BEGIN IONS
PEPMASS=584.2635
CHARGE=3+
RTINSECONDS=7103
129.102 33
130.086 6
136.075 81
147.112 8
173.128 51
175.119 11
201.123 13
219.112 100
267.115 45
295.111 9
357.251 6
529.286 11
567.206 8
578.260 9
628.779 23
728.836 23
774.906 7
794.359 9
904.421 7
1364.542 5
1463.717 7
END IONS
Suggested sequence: YMTVTHNC(+57.02)NTPWAR, very high
Chemical formula: C75H111N23O22S2
Calculated mass: 1749.7715 Da
Error: -1.6 ppm
Explained intensity: 62%
Bonds covered: 7 of 13
Source protein: Dipeptidase (TRIADDRAFT_63860, B3RVF6)
Location: 168-181
Measured neutral mass: 1749.769 Da
Order taken from the database: T3-V4, H6-N7, C8-T10, P11-A13
Peaks accounted for: 175.119 [y1], 529.286 [y4], 904.421 [y7], 578.260 [y9^2+], 628.779 [y10^2+], 728.836 [y12^2+], 794.359 [y13^2+], 295.111 [b2], 267.115 [a2], 173.128 [int(TV-CO)], 201.123 [int(TV)], 136.075 [imm Y]

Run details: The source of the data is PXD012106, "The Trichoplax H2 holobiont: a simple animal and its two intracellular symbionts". Taxonomy: Trichoplax sp. H2. The sample: material: whole animals. The digest was prepared with trypsin. Mass spectrometer: Q Exactive. Fragmentation method: HCD.